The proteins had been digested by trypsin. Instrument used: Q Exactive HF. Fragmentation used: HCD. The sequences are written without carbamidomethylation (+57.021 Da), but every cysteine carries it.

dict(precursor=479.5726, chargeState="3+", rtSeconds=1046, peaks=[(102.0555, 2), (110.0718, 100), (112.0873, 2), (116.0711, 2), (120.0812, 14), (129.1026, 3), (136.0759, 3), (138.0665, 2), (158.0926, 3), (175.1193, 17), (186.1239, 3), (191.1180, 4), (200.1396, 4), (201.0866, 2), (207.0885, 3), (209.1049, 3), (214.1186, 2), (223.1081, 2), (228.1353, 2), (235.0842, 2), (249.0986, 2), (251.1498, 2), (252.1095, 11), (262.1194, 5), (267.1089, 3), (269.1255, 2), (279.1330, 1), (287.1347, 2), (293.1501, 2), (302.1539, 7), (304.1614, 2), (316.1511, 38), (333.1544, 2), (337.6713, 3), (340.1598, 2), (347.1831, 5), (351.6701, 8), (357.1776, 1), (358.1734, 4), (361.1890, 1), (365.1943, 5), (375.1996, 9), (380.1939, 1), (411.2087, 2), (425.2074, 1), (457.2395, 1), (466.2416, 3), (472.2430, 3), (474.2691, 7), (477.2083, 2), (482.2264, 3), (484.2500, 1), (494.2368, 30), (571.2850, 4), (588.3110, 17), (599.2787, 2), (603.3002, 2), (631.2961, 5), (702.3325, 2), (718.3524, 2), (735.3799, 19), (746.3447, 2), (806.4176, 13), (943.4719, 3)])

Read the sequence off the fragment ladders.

A neutral mass of 1435.696 Da follows from the precursor at m/z 479.5726 with charge 3+.

The y-ion series, read from the C-terminus, with a start of 19.018 (water plus a proton):
y1 175.1193: +156.1015 = R
y2 304.1614: +129.0421 = E
y3 375.1996: +71.0382 = A
y4 474.2691: +99.0695 = V
y5 588.3110: +114.0419 = N
y6 735.3799: +147.0689 = F
y7 806.4176: +71.0377 = A
y8 943.4719: +137.0543 = H
Gap from the last y ion to MH+: 493.23 = a stretch that the mass alone does not identify

Beginning at a proton (1.007), read the b ions from the N-terminus:
b2 252.1095: +251.1022 = a mass that would fit H + N
b3 365.1943: +113.0848 = L/I
b4 494.2368: +129.0425 = E
b5 631.2961: +137.0593 = H
b6 702.3325: +71.0364 = A

Putting the steps together: (251.1022 Da)LEHAFNVAER. This is not a full sequence. L is written for L/I.

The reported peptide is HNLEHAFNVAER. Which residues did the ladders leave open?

The gap of 251.1022 is HN, calculated 251.102.
Its calculated mass is 1435.696 Da, and the precursor gives 1435.696.

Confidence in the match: high
Identified fragments: y1 = 175.1193; y2 = 304.1614; y3 = 375.1996; y4 = 474.2691; y5 = 588.3110; y6 = 735.3799; y7 = 806.4176; y8 = 943.4719; y8(2+) = 472.2430; b2 = 252.1095; b3 = 365.1943; b4 = 494.2368; b5 = 631.2961; b5(2+) = 316.1511; b6 = 702.3325; b6(2+) = 351.6701; b7(2+) = 425.2074; b8(2+) = 482.2264; y1-NH3 = 158.0926; y2-NH3 = 287.1347; y3-NH3 = 358.1734; y4-NH3 = 457.2395; y5-NH3 = 571.2850; y6-NH3 = 718.3524; b2-NH3 = 235.0842; b3-H2O = 347.1831; b4-NH3 = 477.2083; a4 = 466.2416; a5 = 603.3002; int(NV-CO) = 186.1239; int(NL-CO) = 200.1396; int(AE) = 201.0866; int(HA) = 209.1049; int(NV) = 214.1186; int(NL) = 228.1353; int(EH-H2O) = 249.0986; int(FN) = 262.1194; int(EH) = 267.1089; int(AFN) = 333.1544; int(NLE) = 357.1776; int(FNV) = 361.1890; int(LEH) = 380.1939; Imm-E = 102.0555; Imm-H = 110.0718; Imm-R-NH3 = 112.0873; Imm-F = 120.0812